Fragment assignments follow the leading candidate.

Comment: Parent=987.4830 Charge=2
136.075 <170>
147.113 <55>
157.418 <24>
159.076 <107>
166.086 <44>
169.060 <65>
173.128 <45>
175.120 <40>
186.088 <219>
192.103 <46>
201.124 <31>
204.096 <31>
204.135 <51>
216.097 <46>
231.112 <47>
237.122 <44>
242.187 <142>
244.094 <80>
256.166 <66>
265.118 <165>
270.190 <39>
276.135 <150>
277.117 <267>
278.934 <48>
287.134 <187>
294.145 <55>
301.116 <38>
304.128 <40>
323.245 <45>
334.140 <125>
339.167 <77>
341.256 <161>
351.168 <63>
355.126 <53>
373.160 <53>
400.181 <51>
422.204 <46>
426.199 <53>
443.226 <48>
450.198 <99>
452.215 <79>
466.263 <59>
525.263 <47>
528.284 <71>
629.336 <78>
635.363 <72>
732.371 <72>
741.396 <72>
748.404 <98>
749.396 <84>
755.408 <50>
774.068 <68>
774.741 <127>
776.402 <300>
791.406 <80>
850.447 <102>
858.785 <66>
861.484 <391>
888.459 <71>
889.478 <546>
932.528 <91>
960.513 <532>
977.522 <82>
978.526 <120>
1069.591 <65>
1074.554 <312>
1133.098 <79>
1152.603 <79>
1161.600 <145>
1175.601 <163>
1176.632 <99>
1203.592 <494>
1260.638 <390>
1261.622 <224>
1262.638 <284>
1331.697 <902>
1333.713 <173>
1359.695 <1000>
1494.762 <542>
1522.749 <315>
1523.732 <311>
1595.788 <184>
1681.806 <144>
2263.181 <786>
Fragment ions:
166.086  y1 +F
294.145  y2 +Q
351.168  y3 +G
452.215  y4 +T
270.190  b2 +LR
528.284  b4 +EE
629.336  b5 +T
776.402  b6 +F
889.478  b7 +I
960.513  b8 +A
1074.554  b9 +N
1203.592  b10 +E
1260.638  b11 +G
1359.695  b12 +V
1522.749  b13 +Y
276.135  y2-H2O
277.117  y2-NH3
334.140  y3-NH3
748.404  a6
861.484  a7
1175.601  a10
1331.697  a12
1494.762  a13
287.134  int. TGQ
301.116  int. NEG
400.181  int. NEGV
450.198  int. YTGQ
136.075  imm(Y)
Hits:
1) LREETFIANEGVYTGQF 99%
Molecular formula: C89H132N22O29; Calculated mass: 1972.9531 Da; Error: -0.8 ppm; Backbone bonds with an ion: 14 of 16; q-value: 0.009

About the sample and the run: Sample species: Candida albicans. Digestion: trypsin. Measured on Q Exactive.